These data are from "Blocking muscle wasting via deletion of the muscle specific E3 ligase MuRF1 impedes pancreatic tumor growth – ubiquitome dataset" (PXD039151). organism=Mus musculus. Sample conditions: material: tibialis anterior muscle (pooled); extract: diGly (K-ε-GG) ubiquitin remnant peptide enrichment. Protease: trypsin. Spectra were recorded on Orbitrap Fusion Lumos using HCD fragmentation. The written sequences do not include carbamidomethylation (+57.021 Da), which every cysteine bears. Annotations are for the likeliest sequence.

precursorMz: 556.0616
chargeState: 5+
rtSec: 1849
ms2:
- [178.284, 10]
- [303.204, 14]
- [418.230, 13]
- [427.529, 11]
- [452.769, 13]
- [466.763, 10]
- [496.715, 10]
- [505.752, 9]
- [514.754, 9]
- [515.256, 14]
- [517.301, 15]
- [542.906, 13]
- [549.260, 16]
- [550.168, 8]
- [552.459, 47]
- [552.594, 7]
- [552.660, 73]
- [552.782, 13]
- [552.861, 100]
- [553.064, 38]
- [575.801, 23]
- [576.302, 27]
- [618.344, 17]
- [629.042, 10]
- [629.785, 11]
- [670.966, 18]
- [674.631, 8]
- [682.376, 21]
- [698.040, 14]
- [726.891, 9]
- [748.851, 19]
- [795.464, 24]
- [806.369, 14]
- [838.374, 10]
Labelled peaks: [(303.204, "y3"), (418.230, "y4"), (517.301, "y5"), (618.344, "y6"), (514.754, "y10^2"), (427.529, "y12^3"), (542.906, "y16^3"), (682.376, "b5"), (795.464, "b6"), (466.763, "b7^2"), (575.801, "b8^2"), (748.851, "b12^2"), (806.369, "b13^2"), (674.631, "b17^3"), (505.752, "y10-H2O^2"), (552.459, "prec-H2O^5"), (552.660, "prec-NH3^5"), (552.861, "prec-NH3^5 13C"), (553.064, "prec-NH3^5 13C2"), (576.302, "b8^2 13C")]
Proposed peptides:
1. LRQFHLHW[+31.9898]GSSDDHGSEHTVDGVK (good, 90%)
Calculated monoisotopic mass: 2775.2750 Da
Matched intensity: 76%
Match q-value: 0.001
Protein: Carbonic anhydrase 3 (Ca3, P16015)
Position in protein: 90-113
Protein's organism: Mus musculus